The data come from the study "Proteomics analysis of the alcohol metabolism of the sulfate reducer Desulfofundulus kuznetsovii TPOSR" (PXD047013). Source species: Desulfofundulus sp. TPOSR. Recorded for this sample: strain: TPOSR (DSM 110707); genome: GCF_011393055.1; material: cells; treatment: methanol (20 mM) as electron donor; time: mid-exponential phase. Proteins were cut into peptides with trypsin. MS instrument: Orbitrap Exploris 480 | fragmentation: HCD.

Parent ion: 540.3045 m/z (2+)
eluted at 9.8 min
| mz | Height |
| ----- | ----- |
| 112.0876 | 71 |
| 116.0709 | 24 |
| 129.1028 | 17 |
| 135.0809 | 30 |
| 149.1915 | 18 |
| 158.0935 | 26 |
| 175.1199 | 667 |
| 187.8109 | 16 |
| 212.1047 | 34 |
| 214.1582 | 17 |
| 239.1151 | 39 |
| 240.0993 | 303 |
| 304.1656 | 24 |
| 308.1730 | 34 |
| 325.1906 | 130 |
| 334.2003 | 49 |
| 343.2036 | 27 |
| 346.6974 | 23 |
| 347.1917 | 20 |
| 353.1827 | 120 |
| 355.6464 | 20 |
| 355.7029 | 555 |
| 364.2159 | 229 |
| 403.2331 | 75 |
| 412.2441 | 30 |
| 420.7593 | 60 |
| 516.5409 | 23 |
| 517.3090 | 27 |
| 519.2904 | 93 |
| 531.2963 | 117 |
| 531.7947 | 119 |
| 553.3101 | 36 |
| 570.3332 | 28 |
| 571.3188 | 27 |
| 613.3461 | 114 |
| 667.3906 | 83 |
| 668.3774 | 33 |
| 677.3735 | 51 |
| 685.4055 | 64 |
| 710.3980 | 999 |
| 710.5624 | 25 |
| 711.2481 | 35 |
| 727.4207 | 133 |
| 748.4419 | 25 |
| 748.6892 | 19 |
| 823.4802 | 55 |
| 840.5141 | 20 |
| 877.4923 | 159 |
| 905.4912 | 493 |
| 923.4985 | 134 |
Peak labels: 112.0876 [immonium R-NH3], 158.0935 [y1-NH3], 175.1199 [y1], 212.1047 [a2], 240.0993 [b2], 304.1656 [y2], 325.1906 [a3], 353.1827 [b3], 355.7029 [y6-NH3++], 364.2159 [y6++], 403.2331 [y3], 412.2441 [y7-NH3++], 420.7593 [y7++], 531.2963 [parent-H2O++], 531.7947 [parent-NH3++], 553.3101 [int(PARVE)], 613.3461 [y5-NH3], 677.3735 [b6], 710.3980 [y6-NH3], 727.4207 [y6], 823.4802 [y7-NH3], 840.5141 [y7], 877.4923 [a8], 905.4912 [b8]
Interpretation: [-17.0265]-QQIPARVER
Estimated probability: 98%
Competing matches: none close
Modified residues: cyclisation to pyroglutamate on the N-terminus | Formula: C46H78N16O14 | Calculated monoisotopic mass: 1078.5883 Da | Explained intensity: 83% | Measured neutral mass: 1078.594 Da